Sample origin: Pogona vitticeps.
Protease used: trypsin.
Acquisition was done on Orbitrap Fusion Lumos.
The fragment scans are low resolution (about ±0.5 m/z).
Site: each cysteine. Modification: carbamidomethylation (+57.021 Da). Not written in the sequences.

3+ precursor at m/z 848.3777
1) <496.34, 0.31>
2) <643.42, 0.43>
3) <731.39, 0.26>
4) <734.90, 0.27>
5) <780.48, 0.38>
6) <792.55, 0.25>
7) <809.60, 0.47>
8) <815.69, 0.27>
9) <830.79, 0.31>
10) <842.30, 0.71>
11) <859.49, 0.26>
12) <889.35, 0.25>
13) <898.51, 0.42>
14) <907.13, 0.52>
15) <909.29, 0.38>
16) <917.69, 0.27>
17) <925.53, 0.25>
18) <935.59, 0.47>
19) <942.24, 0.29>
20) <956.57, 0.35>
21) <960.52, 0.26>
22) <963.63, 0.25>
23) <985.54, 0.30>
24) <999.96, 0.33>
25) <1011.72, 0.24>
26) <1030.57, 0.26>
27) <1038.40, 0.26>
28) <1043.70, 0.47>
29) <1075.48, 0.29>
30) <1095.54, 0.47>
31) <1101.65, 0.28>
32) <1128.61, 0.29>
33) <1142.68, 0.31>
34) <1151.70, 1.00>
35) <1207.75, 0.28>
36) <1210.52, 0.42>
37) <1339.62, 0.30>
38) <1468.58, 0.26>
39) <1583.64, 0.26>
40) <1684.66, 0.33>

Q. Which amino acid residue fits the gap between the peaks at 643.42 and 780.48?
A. The gap is 137.06, which matches histidine (H), residue mass 137.06.

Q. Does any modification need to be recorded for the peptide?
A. No modification to report.

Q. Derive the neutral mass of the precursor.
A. 2542.111 Da. Working: subtract the proton mass 1.00728 from the m/z, then multiply by 3.

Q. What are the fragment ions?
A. y4+ (496.34); y5+ (643.42); y6+ (780.48); y7+ (909.29); y8+ (1038.40); y9+ (1095.54); y10+ (1210.52); y11+ (1339.62); y12+ (1468.58); y12++ (734.90); y13+ (1583.64); y13++ (792.55); y14+ (1684.66); y15++ (907.13); y16++ (956.57); y17++ (999.96); y18++ (1043.70); y20++ (1151.70); b7+ (731.39); b8+ (859.49); b9+ (960.52); b10+ (1075.48); b17-H2O++ (942.24)

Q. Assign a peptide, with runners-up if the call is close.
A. KITDSSVQTDEEDGEEHFYASR [0.99]